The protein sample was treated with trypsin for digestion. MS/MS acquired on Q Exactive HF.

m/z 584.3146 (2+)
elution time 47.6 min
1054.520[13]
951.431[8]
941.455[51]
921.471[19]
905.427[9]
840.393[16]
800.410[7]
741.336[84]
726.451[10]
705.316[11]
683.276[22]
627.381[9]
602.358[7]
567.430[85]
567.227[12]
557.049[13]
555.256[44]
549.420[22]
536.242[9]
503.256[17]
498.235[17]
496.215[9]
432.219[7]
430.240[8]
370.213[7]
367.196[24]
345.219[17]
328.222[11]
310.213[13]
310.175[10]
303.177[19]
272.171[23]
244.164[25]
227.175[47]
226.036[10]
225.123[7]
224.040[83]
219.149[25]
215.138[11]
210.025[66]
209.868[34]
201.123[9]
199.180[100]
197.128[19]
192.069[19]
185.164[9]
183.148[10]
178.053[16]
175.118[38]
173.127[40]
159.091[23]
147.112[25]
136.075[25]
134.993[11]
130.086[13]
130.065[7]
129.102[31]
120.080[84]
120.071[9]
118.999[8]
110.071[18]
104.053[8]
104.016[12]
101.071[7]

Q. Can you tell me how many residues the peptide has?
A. 10 residues long.

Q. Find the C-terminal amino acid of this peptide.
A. Residue: lysine (K).

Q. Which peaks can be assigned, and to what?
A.
y1+ +K: 147.112
y2+ +Y: 310.175
y3+ +G: 367.196
y4+ +M: 498.235
y5+ +G: 555.256
y6+ +W: 741.336
y7+ +V: 840.393
y8+ +T: 941.455
y9+ +L: 1054.520
b2+ +IL: 227.175
b3+ +T: 328.222
y1-H2O+: 129.102
y1-NH3+: 130.086
b3-H2O+: 310.213
a2+: 199.180
Imm-M: 104.053
Imm-Y: 136.075
Imm-W: 159.091

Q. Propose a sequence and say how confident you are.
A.
#1 ILTVWGMGYK, probability 0.99